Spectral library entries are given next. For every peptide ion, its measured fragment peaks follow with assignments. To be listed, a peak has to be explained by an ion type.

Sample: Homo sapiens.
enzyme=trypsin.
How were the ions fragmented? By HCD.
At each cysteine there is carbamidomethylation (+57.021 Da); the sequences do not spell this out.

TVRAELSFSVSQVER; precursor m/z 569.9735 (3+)
-----
{101.071, 7} (immonium Q)
{102.055, 7} (immonium E)
{112.087, 2} (immonium R-NH3)
{120.081, 86} (immonium F)
{158.092, 3} (y1-NH3)
{159.112, 13} (internal-SV-CO)
{173.128, 13} (a2)
{175.118, 28} (y1)
{183.112, 3} (b2-H2O)
{187.107, 8} (internal-SV)
{200.139, 2} (internal-QV-CO)
{201.123, 9} (b2)
{207.112, 12} (internal-SF-CO)
{216.097, 10} (internal-SQ)
{217.097, 6} (internal-SF-H2O)
{228.134, 3} (internal-QV)
{229.116, 2} (internal-VE)
{235.106, 6} (internal-SF)
{287.135, 4} (y2-NH3)
{304.161, 9} (y2)
{357.222, 3} (b3)
{370.205, 4} (b7-H2O(2+))
{379.210, 3} (b7(2+))
{386.203, 2} (y3-NH3)
{403.229, 16} (y3)
{443.740, 2} (b8-H2O(2+))
{487.257, 4} (b9-H2O(2+))
{496.262, 3} (b9(2+))
{514.260, 4} (y4-NH3)
{531.288, 18} (y4)
{557.302, 15} (b5)
{601.293, 5} (y5-NH3)
{618.319, 100} (y5)
{653.345, 2} (b12(2+))
{667.340, 8} (y12-H2O(2+))
{670.386, 16} (b6)
{717.388, 26} (y6)
{739.407, 22} (b7-H2O)
{757.419, 31} (b7)
{786.410, 4} (y7-H2O)
{804.418, 40} (y7)
{876.489, 9} (a8)
{904.489, 15} (b8)
{951.486, 5} (y8)
{963.519, 3} (a9)
{973.508, 25} (b9-H2O)
{991.516, 17} (b9)
-----
Posterior probability: 0.99

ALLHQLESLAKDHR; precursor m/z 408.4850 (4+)
-----
{101.072, 2} (immonium Q)
{102.056, 10} (immonium E)
{110.072, 47} (immonium H)
{157.135, 72} (a2)
{173.129, 17} (internal-SL-CO)
{175.121, 26} (y1)
{185.130, 19} (b2)
{200.141, 3} (internal-AK)
{201.124, 4} (internal-SL)
{214.157, 3} (internal-QL-CO)
{223.157, 12} (internal-LH-CO)
{242.153, 2} (internal-QL)
{251.152, 37} (internal-LH)
{266.127, 9} (internal-HQ)
{269.150, 3} (y4-H2O(2+))
{278.156, 3} (y4(2+))
{294.170, 3} (y2-H2O)
{312.180, 100} (y2)
{313.675, 8} (y5(2+))
{379.211, 14} (internal-LHQ)
{413.732, 13} (y7(2+))
{427.207, 19} (y3)
{445.239, 41} (y11(3+))
{478.253, 3} (y8(2+))
{482.934, 28} (y12(3+))
{492.293, 4} (internal-LLHQ)
{534.799, 4} (y9(2+))
{555.303, 14} (y4)
{589.821, 9} (y10-H2O(2+))
{590.314, 18} (y10-NH3(2+))
{598.828, 20} (y10(2+))
{626.338, 25} (y5)
{667.359, 4} (y11(2+))
{826.454, 4} (y7)
-----
Posterior probability: 0.99

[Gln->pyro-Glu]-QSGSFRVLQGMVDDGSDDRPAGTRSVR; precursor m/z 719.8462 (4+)
-----
{120.081, 8} (immonium F)
{175.118, 9} (y1)
{226.118, 3} (internal-PAG)
{323.649, 4} (b6(2+))
{333.864, 52} (y9(3+))
{343.123, 4} (b4)
{361.220, 4} (y3)
{372.206, 43} (y10(3+))
{373.180, 3} (b7(2+))
{422.242, 16} (y8(2+))
{458.566, 100} (y13(3+))
{472.184, 3} (b5-H2O)
{491.781, 11} (y9-NH3(2+))
{493.753, 4} (b9(2+))
{496.908, 44} (y14(3+))
{500.292, 28} (y9(2+))
{522.266, 22} (b10(2+))
{535.250, 8} (y15(3+))
{548.800, 5} (y10-H2O(2+))
{549.295, 16} (y10-NH3(2+))
{557.806, 26} (y10(2+))
{568.274, 8} (y16(3+))
{568.607, 10} (y16(3+) M+1)
{606.804, 6} (y11-NH3(2+))
{611.954, 4} (y17(3+))
{612.287, 5} (y17(3+) M+1)
{630.960, 6} (y18(3+))
{631.294, 9} (y18(3+) M+1)
{646.294, 20} (b6)
{670.328, 5} (y25(4+))
{678.339, 7} (y13-H2O(2+))
{678.835, 17} (y13-NH3(2+))
{687.346, 17} (y13(2+))
{711.345, 5} (y20(3+))
{715.345, 12} (precursor-H2O(4+))
{715.591, 19} (precursor-NH3(4+))
{715.841, 27} (precursor-NH3(4+) M+1)
{717.365, 6} (a7)
{727.347, 6} (b7-H2O)
{735.851, 8} (y14-H2O(2+))
{736.349, 12} (y14-NH3(2+))
{744.857, 10} (y14(2+))
{745.360, 28} (b7)
{793.362, 6} (y15-H2O(2+))
{793.864, 14} (y15-NH3(2+))
{802.372, 8} (y15(2+))
{826.456, 3} (y8-NH3)
{830.453, 6} (a8)
{842.901, 4} (y16-H2O(2+))
{843.385, 6} (y16-NH3(2+))
{851.906, 5} (y16(2+))
{858.445, 20} (b8)
{936.937, 3} (y18-H2O(2+))
{937.427, 6} (y18-NH3(2+))
{986.504, 12} (b9)
{1043.524, 42} (b10)
{1146.570, 5} (a11)
{1174.567, 15} (b11)
{1388.663, 11} (b13)
{1503.683, 16} (b14)
-----
Posterior probability: 0.99

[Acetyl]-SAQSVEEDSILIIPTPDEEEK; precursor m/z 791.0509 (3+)
-----
{171.113, 3} (internal-PT-CO)
{183.076, 27} (b2-H2O)
{199.107, 3} (internal-PT)
{200.103, 17} (internal-AQ)
{201.087, 13} (b2)
{311.137, 5} (b3-H2O)
{329.145, 11} (b3)
{398.166, 35} (b4-H2O)
{416.181, 4} (b4)
{445.195, 4} (internal-SVEE)
{472.713, 7} (y8(2+))
{497.234, 24} (b5-H2O)
{515.251, 5} (b5)
{534.243, 4} (y4)
{600.213, 4} (internal-PDEEE)
{644.283, 6} (b6)
{746.314, 37} (y6)
{926.417, 5} (y8-H2O)
{944.423, 100} (y8)
{1057.517, 20} (y9)
{1170.591, 11} (y10)
{1283.667, 6} (y11)
-----
Posterior probability: 0.99